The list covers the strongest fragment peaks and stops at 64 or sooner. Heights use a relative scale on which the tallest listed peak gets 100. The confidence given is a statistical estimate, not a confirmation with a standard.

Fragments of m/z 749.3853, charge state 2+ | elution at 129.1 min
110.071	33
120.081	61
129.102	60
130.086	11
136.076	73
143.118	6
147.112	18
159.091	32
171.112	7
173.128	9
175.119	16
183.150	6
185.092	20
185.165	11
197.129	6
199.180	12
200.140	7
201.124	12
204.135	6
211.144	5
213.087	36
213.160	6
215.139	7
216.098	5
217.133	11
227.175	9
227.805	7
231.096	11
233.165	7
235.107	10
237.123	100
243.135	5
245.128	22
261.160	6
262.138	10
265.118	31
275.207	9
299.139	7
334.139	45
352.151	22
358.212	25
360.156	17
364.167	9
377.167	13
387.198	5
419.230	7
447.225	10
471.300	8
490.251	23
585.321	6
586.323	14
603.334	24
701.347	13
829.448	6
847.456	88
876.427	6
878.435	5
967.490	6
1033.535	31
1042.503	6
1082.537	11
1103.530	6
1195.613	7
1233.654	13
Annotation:
mz,ion
147.112,y1
262.138,y2
377.167,y3
490.251,y4
603.334,y5
847.456,y7
1033.535,y8
1233.654,y10
265.118,b2
352.151,b3
129.102,y1-H2O
130.086,y1-NH3
585.321,y5-H2O
829.448,y7-H2O
334.139,b3-H2O
447.225,b4-H2O
237.123,a2
173.128,int. SL-CO
199.180,int. LL-CO
201.124,int. SL
217.133,int. PF-CO
227.175,int. LL
233.165,int. FL-CO
245.128,int. PF
261.160,int. FL
358.212,int. PFL
471.300,int. PFLL
586.323,int. PFLLD
701.347,int. PFLLDD
120.081,immonium F
136.076,immonium Y
159.091,immonium W
Top candidate: TYSLWPFLLDDK - 99%
Calculated monoisotopic mass: 1496.7551 Da
Bonds covered: 9 of 11
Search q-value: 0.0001
Protein match: Phosphatidylinositol-3,5-bisphosphate 3-phosphatase MTMR6 (Mtmr6, Q8VE11)
Neutral mass: 1496.756 Da
Residues the ladder does not order: T1-Y2, P6-F7

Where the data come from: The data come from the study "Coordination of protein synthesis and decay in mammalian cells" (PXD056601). Source organism: Mus musculus. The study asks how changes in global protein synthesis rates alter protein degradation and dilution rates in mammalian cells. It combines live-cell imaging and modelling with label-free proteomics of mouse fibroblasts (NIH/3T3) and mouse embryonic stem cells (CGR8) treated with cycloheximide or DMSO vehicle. Proteolysis: trypsin. Spectra were acquired by HCD fragmentation; the instrument was Orbitrap Exploris 480.